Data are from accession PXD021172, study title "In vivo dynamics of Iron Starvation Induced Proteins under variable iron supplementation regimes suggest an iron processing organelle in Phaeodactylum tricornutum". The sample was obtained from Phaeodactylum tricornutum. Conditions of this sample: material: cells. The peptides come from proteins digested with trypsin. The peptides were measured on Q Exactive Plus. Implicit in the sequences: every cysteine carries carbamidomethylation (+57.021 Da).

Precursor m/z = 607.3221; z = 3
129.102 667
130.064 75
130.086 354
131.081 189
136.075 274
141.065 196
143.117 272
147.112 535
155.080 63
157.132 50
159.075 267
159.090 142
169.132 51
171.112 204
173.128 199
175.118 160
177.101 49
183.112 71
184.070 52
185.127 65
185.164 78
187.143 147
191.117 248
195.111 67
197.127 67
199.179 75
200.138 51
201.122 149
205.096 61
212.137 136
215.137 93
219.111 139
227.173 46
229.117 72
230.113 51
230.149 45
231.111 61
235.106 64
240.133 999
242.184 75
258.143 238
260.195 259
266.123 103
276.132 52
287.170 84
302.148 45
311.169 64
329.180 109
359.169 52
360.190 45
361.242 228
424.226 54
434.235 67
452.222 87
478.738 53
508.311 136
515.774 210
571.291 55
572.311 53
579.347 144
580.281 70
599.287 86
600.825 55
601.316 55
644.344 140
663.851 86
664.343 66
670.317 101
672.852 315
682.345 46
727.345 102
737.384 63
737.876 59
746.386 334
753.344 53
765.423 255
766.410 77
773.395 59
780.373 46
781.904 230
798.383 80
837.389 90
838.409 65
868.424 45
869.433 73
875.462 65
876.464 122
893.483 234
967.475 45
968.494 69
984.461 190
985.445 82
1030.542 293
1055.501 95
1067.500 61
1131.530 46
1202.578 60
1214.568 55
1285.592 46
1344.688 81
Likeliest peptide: GTVAFGSGLHQWAFTLK
Confidence: 99%
Chemical formula: C86H126N22O22
Precursor error: +1.5 ppm
Cleavages seen: 15 of 16
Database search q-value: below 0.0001
Protein's organism: Phaeodactylum tricornutum
Precursor neutral mass: 1818.944 Da
Order not fixed by the main ion series: G1-T2
Identified fragments:
147.112: y1
260.195: y2
361.242: y3
508.311: y4
579.347: y5
765.423: y6
893.483: y7
1030.542: y8
515.774: y8++
572.311: y9++
600.825: y10++
644.344: y11++
1344.688: y12
672.852: y12++
746.386: y13++
781.904: y14++
159.075: b2
258.143: b3
329.180: b4
129.102: y1-H2O
130.086: y1-NH3
242.184: y2-H2O
663.851: y12-H2O++
664.343: y12-NH3++
737.384: y13-H2O++
737.876: y13-NH3++
773.395: y14-NH3++
141.065: b2-H2O
240.133: b3-H2O
311.169: b4-H2O
131.081: a2
230.149: a3
601.316: p-H2O+++
143.117: internal VA-CO
171.112: internal VA
173.128: internal TV-CO
177.101: internal FG-CO
183.112: internal TV-H2O
187.143: internal TL-CO
191.117: internal AF-CO
197.127: internal TL-H2O
201.122: internal TV
205.096: internal FG
215.137: internal TL
219.111: internal AF
266.123: internal HQ
276.132: internal AFG
159.090: immonium W